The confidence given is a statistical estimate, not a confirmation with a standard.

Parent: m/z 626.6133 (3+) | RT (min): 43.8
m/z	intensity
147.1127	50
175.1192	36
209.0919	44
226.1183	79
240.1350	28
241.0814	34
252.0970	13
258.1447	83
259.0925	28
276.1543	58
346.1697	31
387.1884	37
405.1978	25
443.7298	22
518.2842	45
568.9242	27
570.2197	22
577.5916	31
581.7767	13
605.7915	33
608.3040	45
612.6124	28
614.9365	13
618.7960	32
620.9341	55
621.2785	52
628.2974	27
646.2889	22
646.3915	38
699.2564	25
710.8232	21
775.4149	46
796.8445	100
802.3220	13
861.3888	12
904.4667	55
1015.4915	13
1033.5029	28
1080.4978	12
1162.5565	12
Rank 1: [Carbamyl]-NKGDEEEEEEKLEEK
Estimated probability: 0.85
Other candidates: -
Modified residues: carbamylation on the N-terminus
Formula: C75H120N20O36
Theoretical neutral mass: 1876.8174 Da
Error: +0.4 ppm
Protein match: Calnexin (Canx, P35565)
Residues: 536-550
Taxon: Rattus norvegicus
Observed mass: 1876.818 Da
Marked peaks: y(1) at 147.1127, internal EE-H2O at 241.0814, y(2)-H2O at 258.1447, internal EE at 259.0925, y(2) at 276.1543, y(3)-H2O at 387.1884, y(3) at 405.1978, y(7)-H2O^2+ at 443.7298, y(4) at 518.2842, b(5)-NH3 at 570.2197, y(9)^2+ at 581.7767, prec-NH3^3+ at 620.9341, y(10)^2+ at 646.2889, b(6)-NH3 at 699.2564, y(11)^2+ at 710.8232, y(6) at 775.4149, y(13)^2+ at 796.8445, y(7) at 904.4667, y(8)-H2O at 1015.4915, y(8) at 1033.5029, y(9) at 1162.5565

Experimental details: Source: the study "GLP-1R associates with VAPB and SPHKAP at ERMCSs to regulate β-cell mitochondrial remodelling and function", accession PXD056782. The sample derives from Rattus norvegicus. The study asks how the activated GLP-1 receptor in pancreatic beta cells links to mitochondrial remodelling. Anti-FLAG co-immunoprecipitates from rat INS-1 832/3 cells stably expressing SNAP/FLAG-tagged human GLP-1R were analysed by label-free LC-MS/MS to define receptor interactors under vehicle versus brief agonist stimulation. Sample conditions: material: beta cell line (insulinoma cells); extract: anti-FLAG co-immunoprecipitate, on-bead tryptic digest. The digest was prepared with trypsin. Spectra were acquired by HCD fragmentation; the instrument was Q Exactive.